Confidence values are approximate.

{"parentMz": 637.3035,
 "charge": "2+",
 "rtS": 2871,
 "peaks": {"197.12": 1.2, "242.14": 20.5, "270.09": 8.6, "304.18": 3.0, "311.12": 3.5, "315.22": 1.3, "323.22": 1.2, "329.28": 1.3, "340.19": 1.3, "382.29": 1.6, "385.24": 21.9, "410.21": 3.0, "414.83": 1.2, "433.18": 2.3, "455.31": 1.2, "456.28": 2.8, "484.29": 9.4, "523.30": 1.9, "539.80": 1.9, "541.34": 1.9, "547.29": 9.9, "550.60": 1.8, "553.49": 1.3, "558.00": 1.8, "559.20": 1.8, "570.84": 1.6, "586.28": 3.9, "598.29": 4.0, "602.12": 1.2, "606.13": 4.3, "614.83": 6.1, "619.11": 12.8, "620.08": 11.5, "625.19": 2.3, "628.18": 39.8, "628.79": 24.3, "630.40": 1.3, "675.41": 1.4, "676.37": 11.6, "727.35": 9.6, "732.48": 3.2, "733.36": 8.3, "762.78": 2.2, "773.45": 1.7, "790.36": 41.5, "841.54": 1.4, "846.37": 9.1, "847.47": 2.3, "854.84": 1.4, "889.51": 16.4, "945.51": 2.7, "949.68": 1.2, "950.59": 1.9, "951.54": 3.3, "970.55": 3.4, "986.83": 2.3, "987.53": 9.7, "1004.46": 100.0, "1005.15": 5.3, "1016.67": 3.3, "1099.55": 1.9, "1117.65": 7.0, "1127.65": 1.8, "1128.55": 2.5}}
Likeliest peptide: [Carbamidomethyl]-VLDVNENEER
Match confidence: fairly confident, 85%
Alternative assignments: other, doubtful, 15%
Bond coverage: 8 of 9; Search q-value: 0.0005; Organism: Bacillus subtilis; Observed mass: 1272.592 Da
Labelled peaks: 1004.46 = y8 | 790.36 = y6 | 628.18 = parent-H2O++ | 385.24 = b3 | 242.14 = a2 | 889.51 = y7 | 676.37 = y5 | 547.29 = y4 | 987.53 = y8-NH3 | 727.35 = b6 | 484.29 = b4 | 270.09 = b2 | 1117.65 = y9 | 598.29 = b5 | 970.55 = b8 | 304.18 = y2 | 456.28 = a4 | 433.18 = y3

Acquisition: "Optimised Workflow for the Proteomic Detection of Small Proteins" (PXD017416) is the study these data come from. The biological source of the sample is Bacillus subtilis subsp. subtilis str. 168. Sample conditions: strain: 168 trp+; material: cells; extract: trypsin digest; method: LTQ Orbitrap Elite, CID. Digestion protease: trypsin. The spectra were recorded with CID fragmentation. Fragment m/z values are accurate only to about 0.5.